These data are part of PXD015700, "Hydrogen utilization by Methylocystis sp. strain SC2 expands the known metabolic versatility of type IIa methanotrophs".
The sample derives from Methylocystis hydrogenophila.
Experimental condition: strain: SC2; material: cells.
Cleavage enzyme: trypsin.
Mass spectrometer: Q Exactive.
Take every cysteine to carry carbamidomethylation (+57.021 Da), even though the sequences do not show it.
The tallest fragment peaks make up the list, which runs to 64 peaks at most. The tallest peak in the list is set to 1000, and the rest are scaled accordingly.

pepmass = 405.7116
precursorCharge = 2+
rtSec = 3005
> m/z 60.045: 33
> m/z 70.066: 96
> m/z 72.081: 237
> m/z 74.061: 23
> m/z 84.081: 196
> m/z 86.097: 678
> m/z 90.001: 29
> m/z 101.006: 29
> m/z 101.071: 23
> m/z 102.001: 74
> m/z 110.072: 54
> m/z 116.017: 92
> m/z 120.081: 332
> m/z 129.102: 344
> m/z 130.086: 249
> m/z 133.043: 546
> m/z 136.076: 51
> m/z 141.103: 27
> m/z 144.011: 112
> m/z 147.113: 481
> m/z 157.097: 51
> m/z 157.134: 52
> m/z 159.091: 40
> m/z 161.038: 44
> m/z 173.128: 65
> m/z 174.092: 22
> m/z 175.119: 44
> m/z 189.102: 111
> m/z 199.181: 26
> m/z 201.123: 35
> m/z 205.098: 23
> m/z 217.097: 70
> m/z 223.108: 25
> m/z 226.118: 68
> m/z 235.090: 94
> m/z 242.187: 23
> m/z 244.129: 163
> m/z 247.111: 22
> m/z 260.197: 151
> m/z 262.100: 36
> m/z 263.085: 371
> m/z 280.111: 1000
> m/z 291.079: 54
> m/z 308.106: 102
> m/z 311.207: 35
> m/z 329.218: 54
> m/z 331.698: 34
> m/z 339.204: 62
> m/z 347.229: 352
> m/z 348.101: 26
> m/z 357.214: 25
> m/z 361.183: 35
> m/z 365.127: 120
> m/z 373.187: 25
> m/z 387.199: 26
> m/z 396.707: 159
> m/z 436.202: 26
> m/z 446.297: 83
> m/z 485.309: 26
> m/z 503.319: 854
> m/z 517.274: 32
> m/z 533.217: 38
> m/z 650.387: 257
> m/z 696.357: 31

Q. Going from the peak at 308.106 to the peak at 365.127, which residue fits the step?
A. Measured gap 57.021 versus residue mass 57.021: a match to glycine (G).

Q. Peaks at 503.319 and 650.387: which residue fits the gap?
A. The observed gap, 147.068, agrees with the residue mass of phenylalanine (F), 147.068.

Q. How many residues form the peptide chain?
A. 7 residues in total.

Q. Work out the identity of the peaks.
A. 280.111 = a2, 503.319 = y5, 86.097 = immonium L/I, 133.043 = a1, 147.113 = y1, 347.229 = y3, 129.102 = y1-18, 120.081 = immonium F, 650.387 = y6, 130.086 = y1-17, 72.081 = immonium V, 84.081 = immonium K-17, 244.129 = int(GVS), 396.707 = p-18^2, 260.197 = y2, 365.127 = b3, 308.106 = b2, 446.297 = y4, 226.118 = int(GVS-18), 173.128 = int(SL-28), 329.218 = y3-18, 157.097 = int(GV), 533.217 = b5-18, 201.123 = int(SL), 60.045 = immonium S, 485.309 = y5-18, 357.214 = int(GVSL), 205.098 = int(FG), 242.187 = y2-18

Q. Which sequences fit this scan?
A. CFGVSLK - 99%

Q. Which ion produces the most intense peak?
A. The peak at m/z 280.111 comes from a2, that is, the first 2 residues (CF), charge 1+, minus CO.